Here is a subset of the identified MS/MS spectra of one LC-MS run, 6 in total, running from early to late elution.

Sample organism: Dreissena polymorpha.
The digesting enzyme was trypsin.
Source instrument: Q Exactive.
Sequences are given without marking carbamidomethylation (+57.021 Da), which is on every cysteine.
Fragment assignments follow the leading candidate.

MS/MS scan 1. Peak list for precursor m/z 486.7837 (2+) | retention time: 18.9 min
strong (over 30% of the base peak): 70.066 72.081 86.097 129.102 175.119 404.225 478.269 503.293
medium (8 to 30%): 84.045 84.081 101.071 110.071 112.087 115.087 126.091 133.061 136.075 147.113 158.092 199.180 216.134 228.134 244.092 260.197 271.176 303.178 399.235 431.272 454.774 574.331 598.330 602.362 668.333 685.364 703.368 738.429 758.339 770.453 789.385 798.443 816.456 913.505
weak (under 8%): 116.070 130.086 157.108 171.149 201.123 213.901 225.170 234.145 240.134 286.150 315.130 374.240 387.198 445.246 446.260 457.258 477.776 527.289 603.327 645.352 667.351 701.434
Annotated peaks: y1 175.119; y5 574.331; y6 703.368; y7 816.456; b3 399.235; b4 527.289; b5 598.330; b6 685.364; b7 798.443; y1-H2O 157.108; y1-NH3 158.092; y2-NH3 271.176; b6-H2O 667.351; b6-NH3 668.333; a7 770.453; parent-H2O^2+ 477.776; parent-NH3^2+ 478.269; imm(E-H2O) 84.045; imm(L/I) 86.097; imm(Q) 101.071; imm(R-NH3) 112.087
Call: RLEQASLR 99%
Modified residues: none
Organism: Dreissena polymorpha
Neutral mass: 971.553 Da
Stretches of unproven order: none
Looks chimeric with: SKDQQGNVVVTGAR, 3+, precursor 486.93. Ions: b2 216.134; y3 303.178; y4 404.225; y5 503.293; y6 602.362; y7 701.434; b7 758.339

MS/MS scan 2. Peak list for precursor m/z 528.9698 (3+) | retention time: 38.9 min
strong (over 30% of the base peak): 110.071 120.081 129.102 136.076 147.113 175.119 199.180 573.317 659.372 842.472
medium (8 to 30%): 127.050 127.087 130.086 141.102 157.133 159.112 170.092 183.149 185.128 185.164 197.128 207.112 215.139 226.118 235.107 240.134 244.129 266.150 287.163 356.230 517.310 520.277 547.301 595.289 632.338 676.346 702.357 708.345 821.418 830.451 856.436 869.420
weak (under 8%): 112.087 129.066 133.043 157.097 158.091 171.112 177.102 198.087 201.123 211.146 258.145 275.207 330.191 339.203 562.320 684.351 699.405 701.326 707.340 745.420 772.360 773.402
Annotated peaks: y1 147.113; y5 562.320; y6 659.372; y6^2+ 330.191; b6 699.405; y1-H2O 129.102; y1-NH3 130.086; y2-NH3 258.145; b10-NH3^2+ 547.301; a2 199.180
Call: IIDKTQLNPSSLQK 90%
Modified residues: none
Organism: Dreissena polymorpha
Neutral mass: 1583.888 Da
Stretches of unproven order: I1-Q6, L7-N8, S10-Q13

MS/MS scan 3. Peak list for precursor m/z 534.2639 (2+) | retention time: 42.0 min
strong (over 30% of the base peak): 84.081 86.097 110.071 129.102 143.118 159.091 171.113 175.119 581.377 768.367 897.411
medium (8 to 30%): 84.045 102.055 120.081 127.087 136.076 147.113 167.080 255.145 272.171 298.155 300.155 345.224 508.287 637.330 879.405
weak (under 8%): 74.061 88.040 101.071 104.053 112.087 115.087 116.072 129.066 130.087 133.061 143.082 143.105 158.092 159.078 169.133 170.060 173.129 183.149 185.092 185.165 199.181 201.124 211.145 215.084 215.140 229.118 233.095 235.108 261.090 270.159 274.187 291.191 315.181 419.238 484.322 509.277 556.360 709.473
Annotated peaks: y1 175.119; y2 274.187; y3 345.224; y4 508.287; y5 637.330; y6 768.367; y7 897.411; b2 171.113; b3 300.155; y1-NH3 158.092; y7-H2O 879.405; a2 143.118; imm(E-H2O) 84.045; imm(E) 102.055; imm(M) 104.053; imm(R-NH3) 112.087; imm(Y) 136.076
Call: AVEMEYAVR 99%
Modified residues: none
Organism: Dreissena polymorpha
Neutral mass: 1066.513 Da
Stretches of unproven order: A1-V2

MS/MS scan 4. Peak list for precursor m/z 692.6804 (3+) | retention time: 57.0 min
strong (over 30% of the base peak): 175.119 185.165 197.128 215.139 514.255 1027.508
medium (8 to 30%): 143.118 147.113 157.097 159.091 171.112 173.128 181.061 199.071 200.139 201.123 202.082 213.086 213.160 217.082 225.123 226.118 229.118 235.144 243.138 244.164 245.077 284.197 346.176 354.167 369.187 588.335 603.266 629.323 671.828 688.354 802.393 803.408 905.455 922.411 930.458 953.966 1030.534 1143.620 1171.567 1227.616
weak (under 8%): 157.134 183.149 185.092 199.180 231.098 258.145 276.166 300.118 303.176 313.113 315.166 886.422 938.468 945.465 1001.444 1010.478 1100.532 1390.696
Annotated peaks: y1 175.119; y2 303.176; y5 688.354; y6 802.393; y7 930.458; y8 1027.508; y8^2+ 514.255; y10 1227.616; y11 1390.696; b2 243.138; y8-NH3 1010.478; b2-H2O 225.123; b3-H2O 354.167; a2 215.139; int SNI 315.166
Call: EIESNIYSLPQNTFHQR 90%
Modified residues: none
Organism: Dreissena polymorpha
Neutral mass: 2075.019 Da
Stretches of unproven order: E1-I2, E3-I6, S8-L9, T13-H15

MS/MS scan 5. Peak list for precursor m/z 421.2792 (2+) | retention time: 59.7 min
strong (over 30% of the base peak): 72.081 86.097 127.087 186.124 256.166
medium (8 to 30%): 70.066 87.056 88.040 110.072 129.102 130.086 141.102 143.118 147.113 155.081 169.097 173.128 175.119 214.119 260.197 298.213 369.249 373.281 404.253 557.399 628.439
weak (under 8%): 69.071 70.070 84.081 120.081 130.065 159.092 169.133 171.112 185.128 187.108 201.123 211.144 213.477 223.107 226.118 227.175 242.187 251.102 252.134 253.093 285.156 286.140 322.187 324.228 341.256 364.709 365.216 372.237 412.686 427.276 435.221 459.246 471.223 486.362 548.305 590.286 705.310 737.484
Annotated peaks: y1 147.113; y2 260.197; y3 373.281; y4 486.362; y5 557.399; y6 628.439; b2 214.119; b3 285.156; y1-H2O 129.102; y1-NH3 130.086; y2-H2O 242.187; a1 87.056; a2 186.124; int VA-CO 143.118; int VA 171.112; int AL 185.128; int LL 227.175; int AAL 256.166; int ALL 298.213; int AALL 369.249; imm(V) 72.081; imm(K-NH3) 84.081; imm(L/I) 86.097
Call: NVAALLLK 99%
Modified residues: none
Organism: Dreissena polymorpha
Neutral mass: 840.544 Da
Stretches of unproven order: N1-V2

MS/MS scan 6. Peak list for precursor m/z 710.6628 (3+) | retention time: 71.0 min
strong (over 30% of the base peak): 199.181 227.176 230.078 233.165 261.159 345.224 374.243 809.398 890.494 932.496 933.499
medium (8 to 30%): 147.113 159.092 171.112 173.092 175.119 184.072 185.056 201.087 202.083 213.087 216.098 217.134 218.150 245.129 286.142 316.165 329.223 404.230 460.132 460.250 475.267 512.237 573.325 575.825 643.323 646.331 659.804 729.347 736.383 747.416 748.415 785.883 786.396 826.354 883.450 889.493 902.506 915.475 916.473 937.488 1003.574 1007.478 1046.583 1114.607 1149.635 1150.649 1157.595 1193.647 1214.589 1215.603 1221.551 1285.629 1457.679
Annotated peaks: y1 175.119; y3 345.224; y4 460.250; y5 646.331; y6 809.398; y7 937.488; y10 1214.589; y11 1285.629; y11^2+ 643.323; y13 1457.679; y13^2+ 729.347; y14^2+ 785.883; b2 230.078; b4 460.132; b15-H2O^2+ 826.354; a2 202.083; int LGD 286.142; imm(W) 159.092
Call: NDDDVLGDAGGYKYWDIGR isolated at M+1 90%
Modified residues: none
Neutral mass: 2128.967 Da (M+1 peak)
Stretches of unproven order: N1-D2, G7-D8, G10-Y12, I17-G18